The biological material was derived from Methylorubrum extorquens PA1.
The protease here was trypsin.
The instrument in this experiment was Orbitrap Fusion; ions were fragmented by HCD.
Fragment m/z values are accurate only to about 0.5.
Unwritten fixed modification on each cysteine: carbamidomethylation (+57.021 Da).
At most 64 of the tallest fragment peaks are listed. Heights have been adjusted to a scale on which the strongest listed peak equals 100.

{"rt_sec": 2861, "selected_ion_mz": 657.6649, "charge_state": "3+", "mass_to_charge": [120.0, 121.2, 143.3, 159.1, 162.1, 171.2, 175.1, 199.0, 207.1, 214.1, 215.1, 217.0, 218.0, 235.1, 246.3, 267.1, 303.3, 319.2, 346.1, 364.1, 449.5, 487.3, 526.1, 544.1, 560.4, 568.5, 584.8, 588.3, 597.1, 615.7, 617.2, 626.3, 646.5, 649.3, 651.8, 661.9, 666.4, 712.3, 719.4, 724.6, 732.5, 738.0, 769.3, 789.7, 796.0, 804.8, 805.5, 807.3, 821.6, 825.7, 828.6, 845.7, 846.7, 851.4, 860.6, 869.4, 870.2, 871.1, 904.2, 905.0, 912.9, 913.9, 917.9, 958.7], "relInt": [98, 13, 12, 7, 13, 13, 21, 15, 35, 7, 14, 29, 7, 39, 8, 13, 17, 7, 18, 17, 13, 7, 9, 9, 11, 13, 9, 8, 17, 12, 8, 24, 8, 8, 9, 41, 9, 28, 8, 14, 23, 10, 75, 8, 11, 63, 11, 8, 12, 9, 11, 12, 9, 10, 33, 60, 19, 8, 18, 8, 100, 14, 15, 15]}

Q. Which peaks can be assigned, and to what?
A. 175.1 (y1), 303.3 (y2), 560.4 (y4), 732.5 (y6), 958.7 (y8), 626.3 (y10++), 712.3 (y12++), 769.3 (y13++), 804.8 (y14++), 869.4 (y15++), 912.9 (y16++), 235.1 (b2), 364.1 (b3), 649.3 (b12++), 828.6 (y7-NH3), 346.1 (b3-H2O), 207.1 (a2), 217.0 (b2-H2O or y3++), 651.8 (parent-H2O+++), 120.0 (immonium F)

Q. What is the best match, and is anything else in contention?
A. FSEANTAYEILGDKEKR, firm

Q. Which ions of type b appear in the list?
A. b2, b3 and b12.

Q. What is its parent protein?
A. DnaJ domain-containing protein (KEC54_24030, A0A2N9AKA5), residues 44 to 60.

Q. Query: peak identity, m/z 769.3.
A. Peak at m/z 769.3, assigned y13++: the last 13 residues (NTAYEILGDKEKR), charge 2+.

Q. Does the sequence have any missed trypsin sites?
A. 2 found, after K14 and K16.